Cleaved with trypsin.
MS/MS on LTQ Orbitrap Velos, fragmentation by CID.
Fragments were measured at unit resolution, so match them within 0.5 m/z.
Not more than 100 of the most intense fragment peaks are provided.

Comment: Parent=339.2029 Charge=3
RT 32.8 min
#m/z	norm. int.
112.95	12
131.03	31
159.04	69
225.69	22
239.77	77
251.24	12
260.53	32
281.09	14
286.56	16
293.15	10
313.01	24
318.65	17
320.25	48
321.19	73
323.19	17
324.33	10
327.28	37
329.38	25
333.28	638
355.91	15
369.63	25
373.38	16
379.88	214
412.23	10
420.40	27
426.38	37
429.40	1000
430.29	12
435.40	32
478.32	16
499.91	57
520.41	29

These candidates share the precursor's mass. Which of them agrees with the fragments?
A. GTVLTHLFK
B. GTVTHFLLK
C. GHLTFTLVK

Answer: B (GTVTHFLLK). Matched b and y ions stand at 5 for A, 9 for B and 2 for C.

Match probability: 0.99
Annotation: b2+ = 159.04, y5++ = 329.38, parent-H2O+++ = 333.28, y6++ = 379.88, y7++ = 429.40, b8++ = 435.40, y4+ = 520.41